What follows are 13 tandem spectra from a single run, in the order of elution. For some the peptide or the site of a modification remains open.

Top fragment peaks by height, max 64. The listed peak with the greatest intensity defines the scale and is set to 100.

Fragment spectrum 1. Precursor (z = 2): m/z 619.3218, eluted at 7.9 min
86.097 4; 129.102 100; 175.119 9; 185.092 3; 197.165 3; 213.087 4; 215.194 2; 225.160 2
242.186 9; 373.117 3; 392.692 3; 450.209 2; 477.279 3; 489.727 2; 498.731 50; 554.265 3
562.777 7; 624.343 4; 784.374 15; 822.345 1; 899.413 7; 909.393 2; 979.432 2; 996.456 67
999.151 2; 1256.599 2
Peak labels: 996.456 = y8, 498.731 = y8^2, 784.374 = y6, 175.119 = y1, 242.186 = b2, 899.413 = y7, 562.777 = y9^2, 213.087 = internal PD, 624.343 = y5, 86.097 = immonium L/I, 392.692 = y6^2, 477.279 = y4, 185.092 = internal PD-CO, 554.265 = y9-NH3^2, 373.117 = internal PDC[Carbamidomethyl], 489.727 = y8-H2O^2, 225.160 = b2-NH3, 979.432 = y8-NH3, 450.209 = y7^2
First choice: LKPDC[Carbamidomethyl]FSSKR
Est. probability: 0.99
Monoisotopic mass: 1236.6285 Da
Intensity explained: 64%
Cleavages seen: 7 of 9
Source protein: linoleate 8R-lipoxygenase (ASPBRDRAFT_127895, A0A1L9UH05)

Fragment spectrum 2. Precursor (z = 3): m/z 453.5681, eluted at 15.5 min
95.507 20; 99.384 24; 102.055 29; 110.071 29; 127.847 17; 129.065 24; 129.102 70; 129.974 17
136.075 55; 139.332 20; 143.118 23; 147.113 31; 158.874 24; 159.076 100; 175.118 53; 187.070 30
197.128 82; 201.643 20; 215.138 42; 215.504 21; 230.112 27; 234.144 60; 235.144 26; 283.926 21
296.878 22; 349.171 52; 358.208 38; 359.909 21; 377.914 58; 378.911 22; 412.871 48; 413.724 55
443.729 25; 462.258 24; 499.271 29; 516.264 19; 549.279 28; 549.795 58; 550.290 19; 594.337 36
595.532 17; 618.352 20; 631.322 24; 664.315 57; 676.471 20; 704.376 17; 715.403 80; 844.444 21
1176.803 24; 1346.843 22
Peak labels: 159.076 = a2, 715.403 = y6, 413.724 = y7-H2O^2, 175.118 = y1, 358.208 = y6^2, 187.070 = b2, 102.055 = immonium E, 230.112 = internal ATG, 844.444 = y7, 618.352 = y5, 201.643 = y3^2
First choice: DATGAVEPTDVKR
Est. probability: 0.99
Monoisotopic mass: 1357.6838 Da
Intensity explained: 27%
Cleavages seen: 6 of 12
Source protein: Coatomer subunit alpha (ASPBRDRAFT_196184, A0A1L9UK38)

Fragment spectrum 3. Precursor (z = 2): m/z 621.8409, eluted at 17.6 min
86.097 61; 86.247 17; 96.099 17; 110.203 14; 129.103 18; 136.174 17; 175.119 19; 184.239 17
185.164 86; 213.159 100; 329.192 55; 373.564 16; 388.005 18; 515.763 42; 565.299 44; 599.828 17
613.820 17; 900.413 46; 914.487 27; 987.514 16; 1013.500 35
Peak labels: 213.159 = b2, 185.164 = a2, 86.097 = immonium L/I, 329.192 = y3, 900.413 = y8-NH3, 565.299 = y10^2, 515.763 = y9^2, 1013.500 = y9-NH3, 914.487 = b8, 175.119 = y1
First choice: IVINTGC[Carbamidomethyl]RPGR
Est. probability: 0.90
Monoisotopic mass: 1241.6663 Da
Intensity explained: 74%
Cleavages seen: 4 of 10
Source protein: FAD/NAD(P)-binding domain-containing protein (ASPBRDRAFT_56657, A0A1L9UDZ1)

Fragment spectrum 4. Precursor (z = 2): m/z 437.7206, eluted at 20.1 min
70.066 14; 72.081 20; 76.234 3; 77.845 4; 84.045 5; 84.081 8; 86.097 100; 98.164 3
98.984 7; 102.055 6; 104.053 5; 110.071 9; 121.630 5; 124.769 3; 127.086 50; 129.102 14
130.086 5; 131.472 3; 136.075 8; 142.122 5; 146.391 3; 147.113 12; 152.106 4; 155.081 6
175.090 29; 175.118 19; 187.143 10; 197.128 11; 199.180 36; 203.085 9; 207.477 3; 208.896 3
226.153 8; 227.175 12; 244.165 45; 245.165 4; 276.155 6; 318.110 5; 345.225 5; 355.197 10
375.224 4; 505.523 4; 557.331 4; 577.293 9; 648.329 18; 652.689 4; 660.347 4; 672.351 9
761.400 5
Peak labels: 86.097 = immonium L/I, 244.165 = y2, 175.090 = a2, 70.066 = immonium P, 129.102 = y1-H2O, 147.113 = y1, 355.197 = y3-H2O, 672.351 = y6, 203.085 = b2, 84.081 = immonium K-NH3, 226.153 = y2-H2O, 102.055 = immonium E, 130.086 = y1-NH3, 84.045 = immonium E-H2O, 104.053 = immonium M, 318.110 = b3, 557.331 = y5
First choice: AMDAIEPK
Est. probability: 0.95
Monoisotopic mass: 873.4266 Da
Intensity explained: 50%
Cleavages seen: 4 of 7
Source protein: Glucose-6-phosphate 1-dehydrogenase (ASPBRDRAFT_37954, A0A1L9UVB2)

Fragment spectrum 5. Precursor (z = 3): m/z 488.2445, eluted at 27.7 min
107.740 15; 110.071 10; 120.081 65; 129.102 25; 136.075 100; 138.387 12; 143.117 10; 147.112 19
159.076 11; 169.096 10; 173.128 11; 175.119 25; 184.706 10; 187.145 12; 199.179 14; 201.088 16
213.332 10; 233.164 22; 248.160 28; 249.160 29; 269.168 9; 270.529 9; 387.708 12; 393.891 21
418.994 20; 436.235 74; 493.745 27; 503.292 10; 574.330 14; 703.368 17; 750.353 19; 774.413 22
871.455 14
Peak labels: 136.075 = immonium Y, 436.235 = y8^2, 493.745 = y9^2, 175.119 = y1, 774.413 = y7, 703.368 = y6, 201.088 = b2, 574.330 = y5, 871.455 = y8, 387.708 = y7^2, 503.292 = y4, 169.096 = internal PA
First choice: EAYIDPAEAEKAR
Est. probability: 0.99
Monoisotopic mass: 1461.7100 Da
Intensity explained: 47%
Cleavages seen: 8 of 12
Source protein: STI1 domain-containing protein (ASPBRDRAFT_420389, A0A1L9U4F9)

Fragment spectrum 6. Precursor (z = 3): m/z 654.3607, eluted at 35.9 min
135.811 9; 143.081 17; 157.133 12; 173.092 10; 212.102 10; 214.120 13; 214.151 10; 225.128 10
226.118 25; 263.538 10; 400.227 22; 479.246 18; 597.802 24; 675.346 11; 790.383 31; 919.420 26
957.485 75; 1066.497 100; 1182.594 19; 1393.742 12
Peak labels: 957.485 = y8, 400.227 = y3, 1182.594 = y10, 479.246 = y8^2, 143.081 = b2, 214.120 = b3, 675.346 = y5
First choice: AAAINKPLPQPNAFQPQR
Est. probability: 0.90
Monoisotopic mass: 1960.0643 Da
Intensity explained: 38%
Cleavages seen: 6 of 17
Source protein: Protein transport protein SEC31 (ASPBRDRAFT_39048, A0A1L9UYA8)

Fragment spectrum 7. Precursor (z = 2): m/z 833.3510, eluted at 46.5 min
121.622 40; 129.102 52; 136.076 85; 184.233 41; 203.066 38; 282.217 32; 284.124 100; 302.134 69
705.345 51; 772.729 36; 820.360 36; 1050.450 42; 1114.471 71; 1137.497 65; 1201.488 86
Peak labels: 284.124 = b3-H2O, 1201.488 = y11, 136.076 = immonium Y, 1114.471 = y10, 302.134 = b3, 1137.497 = y11-CH4SO, 129.102 = y1-H2O, 705.345 = y7, 203.066 = b2, 820.360 = y8
First choice: DSVYSFM[Oxidation]DGAEEATK
Est. probability: 0.90
Monoisotopic mass: 1664.6876 Da
Intensity explained: 77%
Cleavages seen: 6 of 14
Source protein: Nephrocystin 3-like N-terminal domain-containing protein (ASPBRDRAFT_162737, A0A1L9U5M6)

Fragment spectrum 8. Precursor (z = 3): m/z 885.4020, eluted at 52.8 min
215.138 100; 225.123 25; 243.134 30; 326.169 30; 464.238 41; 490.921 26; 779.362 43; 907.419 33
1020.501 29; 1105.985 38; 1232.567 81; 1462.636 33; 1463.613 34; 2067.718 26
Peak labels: 215.138 = a2, 1232.567 = y10, 779.362 = y6, 464.238 = y4, 907.419 = y7, 1462.636 = y12, 243.134 = b2, 326.169 = b3-H2O, 1020.501 = y8, 225.123 = b2-H2O
First choice: EITTGGM[Oxidation]NMKIDDPDLQWETSEK
Est. probability: 0.45
Not ruled out: EITTGGMNM[Oxidation]KIDDPDLQWETSEK (0.45)
Source protein: Uncharacterized protein (ASPBRDRAFT_191808, A0A1L9UV60)

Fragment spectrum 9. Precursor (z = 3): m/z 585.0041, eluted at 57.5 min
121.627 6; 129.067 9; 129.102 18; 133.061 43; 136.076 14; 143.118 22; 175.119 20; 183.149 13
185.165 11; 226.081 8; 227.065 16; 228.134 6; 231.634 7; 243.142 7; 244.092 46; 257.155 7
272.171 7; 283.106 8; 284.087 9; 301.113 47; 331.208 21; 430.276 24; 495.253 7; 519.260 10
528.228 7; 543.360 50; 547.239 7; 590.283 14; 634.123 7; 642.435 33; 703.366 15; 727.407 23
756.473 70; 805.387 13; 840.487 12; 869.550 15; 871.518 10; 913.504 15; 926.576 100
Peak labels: 727.407 = b7, 175.119 = y1, 913.504 = y8, 703.366 = y6, 590.283 = y5, 840.487 = b8, 519.260 = y4
First choice: IRASLGEIPILASEQR
Est. probability: 0.90
Monoisotopic mass: 1751.9894 Da
Intensity explained: 14%
Cleavages seen: 6 of 15
Source protein: Coatomer subunit beta (ASPBRDRAFT_174744, A0A1L9UQ15)

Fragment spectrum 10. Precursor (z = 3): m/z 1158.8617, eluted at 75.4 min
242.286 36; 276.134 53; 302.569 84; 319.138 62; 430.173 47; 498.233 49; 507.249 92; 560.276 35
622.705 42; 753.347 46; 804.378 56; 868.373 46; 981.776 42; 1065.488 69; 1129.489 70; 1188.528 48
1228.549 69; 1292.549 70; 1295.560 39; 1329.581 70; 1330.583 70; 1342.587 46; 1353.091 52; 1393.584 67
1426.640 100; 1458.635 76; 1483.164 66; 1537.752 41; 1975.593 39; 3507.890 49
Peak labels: 507.249 = y5, 1129.489 = y10, 1292.549 = y11, 1228.549 = y11-CH4SO, 1065.488 = y10-CH4SO, 1393.584 = y12, 319.138 = b3, 804.378 = b7-NH3, 276.134 = internal FQ, 1353.091 = b23-NH3^2, 1188.528 = y21^2, 430.173 = b4-NH3, 1342.587 = b11, 753.347 = y7, 868.373 = y8, 1295.560 = b22-NH3^2, 560.276 = b5
First choice: GNFQLFNYDSRQPDTANLTYNFDM[Oxidation]VSTSGR
Est. probability: 0.90
Monoisotopic mass: 3473.5582 Da
Intensity explained: 56%
Cleavages seen: 10 of 29
Source protein: Cholesterol oxidase (ASPBRDRAFT_204420, A0A1L9URA2)

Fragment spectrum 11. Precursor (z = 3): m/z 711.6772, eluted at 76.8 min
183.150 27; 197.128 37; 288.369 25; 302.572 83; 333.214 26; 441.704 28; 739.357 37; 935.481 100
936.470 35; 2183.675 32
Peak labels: 935.481 = y8, 739.357 = y6, 333.214 = y3
First choice: M[Oxidation]YWGTSETLLPVYQDVSK
Est. probability: 0.60

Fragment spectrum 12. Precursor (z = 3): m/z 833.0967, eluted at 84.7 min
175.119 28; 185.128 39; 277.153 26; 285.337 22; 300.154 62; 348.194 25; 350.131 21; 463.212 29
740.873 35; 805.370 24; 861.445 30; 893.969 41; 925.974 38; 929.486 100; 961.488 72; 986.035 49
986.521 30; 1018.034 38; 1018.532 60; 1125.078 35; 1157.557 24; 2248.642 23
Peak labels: 929.486 = y16-CH4SO^2, 961.488 = y16^2, 300.154 = b3, 1018.532 = y17^2 13C, 986.035 = y17-CH4SO^2, 893.969 = y15-CH4SO^2, 185.128 = b2, 1018.034 = y17^2, 925.974 = y15^2, 740.873 = y12^2, 861.445 = y14^2, 463.212 = b4, 175.119 = y1, 277.153 = internal YL, 348.194 = internal YLA, 350.131 = internal ADY
First choice: IADYLAEQLEQLGFVIM[Oxidation]SERR
Est. probability: 0.90
Monoisotopic mass: 2496.2683 Da
Intensity explained: 82%
Cleavages seen: 8 of 20
Source protein: Glutamate decarboxylase (ASPBRDRAFT_121266, A0A1L9UNV4)

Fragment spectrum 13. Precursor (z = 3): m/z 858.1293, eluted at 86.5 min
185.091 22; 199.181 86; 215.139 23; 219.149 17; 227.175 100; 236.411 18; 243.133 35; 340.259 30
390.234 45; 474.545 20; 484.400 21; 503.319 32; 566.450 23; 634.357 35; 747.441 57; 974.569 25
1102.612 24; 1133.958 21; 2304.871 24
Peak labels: 227.175 = b2, 199.181 = a2, 747.441 = y7, 390.234 = y4, 634.357 = y6, 243.133 = internal LE, 503.319 = y5, 340.259 = b3, 974.569 = y9, 215.139 = internal LT, 185.091 = internal PS
First choice: IILEPSPFSDNGSLQNLLMLTAAK
Est. probability: 0.90
Monoisotopic mass: 2571.3618 Da
Intensity explained: 74%
Cleavages seen: 7 of 23
Source protein: Clathrin heavy chain (ASPBRDRAFT_75887, A0A1L9UI58)

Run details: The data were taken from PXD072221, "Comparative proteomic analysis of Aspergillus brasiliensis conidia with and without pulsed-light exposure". Sample from Aspergillus brasiliensis CBS 101740. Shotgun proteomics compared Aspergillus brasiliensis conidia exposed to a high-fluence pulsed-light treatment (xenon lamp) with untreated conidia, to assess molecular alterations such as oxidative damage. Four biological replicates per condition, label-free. Recorded for this sample: strain: CBS 101740; material: conidia; treatment: untreated control; dose: 0 J/cm2. Proteolytic enzyme: trypsin. Tandem mass spectra were obtained on Q Exactive HF.